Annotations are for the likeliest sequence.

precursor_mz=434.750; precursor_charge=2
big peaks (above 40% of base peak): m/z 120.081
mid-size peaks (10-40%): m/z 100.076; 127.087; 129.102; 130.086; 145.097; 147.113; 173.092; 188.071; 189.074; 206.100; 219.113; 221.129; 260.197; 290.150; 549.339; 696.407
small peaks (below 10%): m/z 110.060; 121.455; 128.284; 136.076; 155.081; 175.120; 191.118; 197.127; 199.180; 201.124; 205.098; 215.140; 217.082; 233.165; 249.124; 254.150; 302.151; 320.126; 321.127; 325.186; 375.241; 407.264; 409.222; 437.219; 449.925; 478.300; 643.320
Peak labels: immonium F 120.08 | a2 145.10 | int. FAA 290.15 | y5 549.34 | y1 147.11 | y6 696.41 | b2 173.09 | int. TF-CO 221.13 | y2 260.20 | int. FA 219.11 | y1-H2O 129.10 | y1-NH3 130.09 | int. FA-CO 191.12 | y4 478.30 | y3 407.26 | b2-H2O 155.08 | int. FAAF 437.22 | b3-H2O 302.15 | int. TF 249.12
Possible identities: {"ATFAAFIK": "almost certain"}
PTMs: none
Calculated mass: 867.4854 Da
Explained intensity: 69%
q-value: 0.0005
Protein: Phage-like element PBSX protein XkdK (xkdK, P54331)
Position in protein: 235-242
Taxon: Bacillus subtilis
Measured neutral mass: 867.485 Da
Order not fixed by the main ion series: A1-T2

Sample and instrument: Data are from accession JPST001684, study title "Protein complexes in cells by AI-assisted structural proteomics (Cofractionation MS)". The sample analysed here came from Bacillus subtilis subsp. subtilis str. 168. Sample details: strain: 168. Proteins were subjected to digestion with trypsin. Instrument | Q Exactive.